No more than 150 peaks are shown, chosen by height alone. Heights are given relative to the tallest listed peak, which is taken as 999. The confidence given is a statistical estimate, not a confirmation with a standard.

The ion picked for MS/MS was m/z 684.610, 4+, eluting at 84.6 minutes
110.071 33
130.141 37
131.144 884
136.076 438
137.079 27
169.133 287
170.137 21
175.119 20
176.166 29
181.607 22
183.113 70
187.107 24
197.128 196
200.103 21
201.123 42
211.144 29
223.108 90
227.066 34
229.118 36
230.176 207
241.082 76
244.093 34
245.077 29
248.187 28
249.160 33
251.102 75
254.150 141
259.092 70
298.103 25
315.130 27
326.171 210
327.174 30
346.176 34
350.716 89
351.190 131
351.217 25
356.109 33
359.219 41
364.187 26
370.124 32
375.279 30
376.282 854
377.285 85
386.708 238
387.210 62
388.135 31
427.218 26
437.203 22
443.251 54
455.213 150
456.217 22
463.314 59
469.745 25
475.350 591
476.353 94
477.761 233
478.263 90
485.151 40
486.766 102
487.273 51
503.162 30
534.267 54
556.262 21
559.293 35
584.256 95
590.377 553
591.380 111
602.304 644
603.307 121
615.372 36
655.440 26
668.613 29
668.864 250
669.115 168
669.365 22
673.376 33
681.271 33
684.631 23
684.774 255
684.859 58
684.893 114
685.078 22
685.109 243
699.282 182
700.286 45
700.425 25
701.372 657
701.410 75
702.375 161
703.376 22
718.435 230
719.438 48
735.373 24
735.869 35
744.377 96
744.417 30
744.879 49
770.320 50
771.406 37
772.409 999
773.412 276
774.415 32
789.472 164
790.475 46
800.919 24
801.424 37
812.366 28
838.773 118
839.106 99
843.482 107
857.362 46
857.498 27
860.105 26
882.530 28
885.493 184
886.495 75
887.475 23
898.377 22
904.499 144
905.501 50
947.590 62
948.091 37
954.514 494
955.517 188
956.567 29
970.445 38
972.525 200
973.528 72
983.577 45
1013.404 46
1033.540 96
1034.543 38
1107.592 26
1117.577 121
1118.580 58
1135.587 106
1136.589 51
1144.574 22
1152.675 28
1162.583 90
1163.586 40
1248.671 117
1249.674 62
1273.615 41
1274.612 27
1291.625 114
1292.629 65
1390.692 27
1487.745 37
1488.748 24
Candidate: [TMT6plex]-EGADVAISYLPVEEEDAQDVK[TMT6plex] - confident, 99%
Mods: a TMT 6/10/11-plex tag on the N-terminus and a TMT 6/10/11-plex tag on K21; Formula: C114[13C]8H193N25[15N]2O43; Theoretical neutral mass: 2734.3955 Da; Share of listed intensity explained: 75%; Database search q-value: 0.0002; Organism: Escherichia coli; Residues the ladder does not order: G2-D4
Assigned peaks: 130.141 [reporter], 131.144 [reporter], 136.076 [imm Y], 137.079 [imm Y isotope], 169.133 [int. PV-28], 170.137 [int. PV-28 isotope], 183.113 [int. IS-18], 197.128 [int. PV], 200.103 [int. AQ], 201.123 [int. IS], 211.144 [int. LP], 223.108 [int. SY-28], 227.066 [int. ED-18], 229.118 [int. VE], 241.082 [int. EE-18], 244.093 [int. QD], 245.077 [int. ED], 251.102 [int. SY], 259.092 [int. EE], 315.130 [int. DAQ], 326.171 [int. PVE], 327.174 [int. PVE isotope], 346.176 [int. ISY-18], 350.716 [y(4)-18^2], 351.217 [y(4)-18^2 isotope], 359.219 [b(1)], 364.187 [int. ISY], 370.124 [int. EEE-18], 376.282 [y(1)], 377.285 [y(1) isotope], 388.135 [int. EEE], 455.213 [int. PVEE], 456.217 [int. PVEE isotope], 475.350 [y(2)], 476.353 [y(2) isotope], 503.162 [int. EEED], 584.256 [int. PVEEE], 590.377 [y(3)], 591.380 [y(3) isotope], 602.304 [b(4)], 603.307 [b(4) isotope], 673.376 [a(5)], 699.282 [int. PVEEED], 700.286 [int. PVEEED isotope], 700.425 [y(4)-18], 701.372 [b(5)], 701.410 [y(4)-17], 702.375 [b(5) isotope], 703.376 [b(5) 2nd isotope], 718.435 [y(4)], 719.438 [y(4) isotope], 735.373 [y(11)-18^2], 735.869 [y(11)-17^2], 744.377 [y(11)^2], 744.417 [a(6)], 744.879 [y(11)^2 isotope], 772.409 [b(6)], 773.412 [b(6) isotope], 774.415 [b(6) 2nd isotope], 789.472 [y(5)], 790.475 [y(5) isotope], 800.919 [y(12)^2], 801.424 [y(12)^2 isotope], 857.498 [a(7)], 885.493 [b(7)], 886.495 [b(7) isotope], 887.475 [y(6)-17], 904.499 [y(6)], 905.501 [y(6) isotope], 954.514 [b(8)-18], 955.517 [b(8)-18 isotope], 972.525 [b(8)], 973.528 [b(8) isotope], 1033.540 [y(7)], 1034.543 [y(7) isotope], 1107.592 [a(9)], 1117.577 [b(9)-18], 1118.580 [b(9)-18 isotope], 1135.587 [b(9)], 1136.589 [b(9) isotope], 1144.574 [y(8)-18], 1162.583 [y(8)], 1163.586 [y(8) isotope], 1248.671 [b(10)], 1249.674 [b(10) isotope], 1273.615 [y(9)-18], 1274.612 [y(9)-18 isotope], 1291.625 [y(9)], 1292.629 [y(9) isotope], 1390.692 [y(10)], 1487.745 [y(11)], 1488.748 [y(11) isotope]

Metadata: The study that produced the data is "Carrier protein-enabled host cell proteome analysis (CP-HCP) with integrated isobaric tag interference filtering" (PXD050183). The sample was prepared from Escherichia coli. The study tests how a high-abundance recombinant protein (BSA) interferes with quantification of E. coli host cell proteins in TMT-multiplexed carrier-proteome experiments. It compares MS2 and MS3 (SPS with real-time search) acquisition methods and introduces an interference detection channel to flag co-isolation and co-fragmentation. Digestion protease: trypsin. Instrument and fragmentation method: Orbitrap Fusion, HCD.